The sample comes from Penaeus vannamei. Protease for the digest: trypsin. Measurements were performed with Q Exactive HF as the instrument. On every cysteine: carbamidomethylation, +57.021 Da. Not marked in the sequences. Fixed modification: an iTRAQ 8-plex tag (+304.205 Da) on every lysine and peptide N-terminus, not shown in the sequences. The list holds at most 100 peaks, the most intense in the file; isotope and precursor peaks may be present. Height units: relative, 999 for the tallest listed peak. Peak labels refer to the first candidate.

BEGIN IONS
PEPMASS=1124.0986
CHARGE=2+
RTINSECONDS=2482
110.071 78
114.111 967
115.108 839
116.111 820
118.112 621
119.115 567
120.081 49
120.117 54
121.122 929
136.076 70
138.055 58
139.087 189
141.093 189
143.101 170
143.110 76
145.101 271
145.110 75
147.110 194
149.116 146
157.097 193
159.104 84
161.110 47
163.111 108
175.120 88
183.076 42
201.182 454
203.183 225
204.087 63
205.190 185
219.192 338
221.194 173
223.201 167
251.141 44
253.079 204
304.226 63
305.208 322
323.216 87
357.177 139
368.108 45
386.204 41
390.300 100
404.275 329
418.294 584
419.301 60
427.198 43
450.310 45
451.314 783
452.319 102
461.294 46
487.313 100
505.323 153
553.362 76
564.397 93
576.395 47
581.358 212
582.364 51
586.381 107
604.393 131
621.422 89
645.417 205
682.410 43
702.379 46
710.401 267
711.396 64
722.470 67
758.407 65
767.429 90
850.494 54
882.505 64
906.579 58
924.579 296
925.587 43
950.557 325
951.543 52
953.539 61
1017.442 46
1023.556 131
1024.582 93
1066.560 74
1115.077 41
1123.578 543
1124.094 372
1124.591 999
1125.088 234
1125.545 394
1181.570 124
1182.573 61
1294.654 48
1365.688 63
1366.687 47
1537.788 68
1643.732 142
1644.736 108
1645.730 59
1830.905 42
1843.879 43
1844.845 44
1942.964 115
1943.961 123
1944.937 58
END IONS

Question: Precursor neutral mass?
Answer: 2246.183 Da; that is (m/z − 1.00728) times 2.

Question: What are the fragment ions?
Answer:
114.11  reporter ion
115.11  reporter ion
116.11  reporter ion
118.11  reporter ion
119.12  reporter ion
120.12  reporter ion
121.12  reporter ion
136.08  immonium Y
390.30  a1
418.29  b1
419.30  b1 isotope
451.31  y1
452.32  y1 isotope
553.36  a2
564.40  y2
581.36  b2
582.36  b2 isotope
604.39  y3-NH3
621.42  y3
682.41  a3
710.40  b3
722.47  y4
767.43  b4
882.51  y5
953.54  y6
1115.08  prec-H2O++
1124.09  prec++
1181.57  b8
1182.57  b8 isotope
1294.65  b9
1365.69  b10
1366.69  b10 isotope
1537.79  y12

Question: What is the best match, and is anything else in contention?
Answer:
- LYEGPSDDLACTGIK (confident, 99%)

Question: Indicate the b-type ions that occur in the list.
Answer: b1, b2, b3, b4, b8, b9 and b10.

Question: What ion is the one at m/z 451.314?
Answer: The peak at m/z 451.314 comes from y1, that is, the last residue (K), charge 1+.

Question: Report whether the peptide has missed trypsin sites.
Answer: No missed cleavages.